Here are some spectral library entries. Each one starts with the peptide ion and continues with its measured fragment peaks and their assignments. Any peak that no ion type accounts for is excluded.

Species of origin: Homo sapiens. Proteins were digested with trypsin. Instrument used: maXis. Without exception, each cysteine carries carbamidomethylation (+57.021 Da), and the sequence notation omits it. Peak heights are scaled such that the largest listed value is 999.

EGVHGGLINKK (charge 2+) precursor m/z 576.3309
275.212,18 = y2
405.191,28 = b4-H2O
480.221,19 = b5
483.299,73 = y9++
485.305,18 = y4-NH3
537.245,69 = b6
598.392,25 = y5-NH3
632.317,131 = b7-H2O
650.325,173 = b7
655.417,20 = y6-NH3
672.444,25 = y6
729.465,268 = y7
745.407,88 = b8-H2O
763.413,27 = b8
866.517,396 = y8
877.456,61 = b9
1005.546,20 = b10
1022.614,77 = y10
1151.658,999 = parent
Estimated probability: 0.99

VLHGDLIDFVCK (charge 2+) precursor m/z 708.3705
406.209,26 = y3
505.770,15 = b9++
553.283,43 = y4
635.347,19 = b6
668.296,65 = y5
748.430,23 = b7
863.463,31 = b8
1009.496,17 = y8
1010.521,50 = b9
1066.534,266 = y9
1109.582,85 = b10
1203.580,999 = y10
1316.660,176 = y11
Estimated probability: 0.99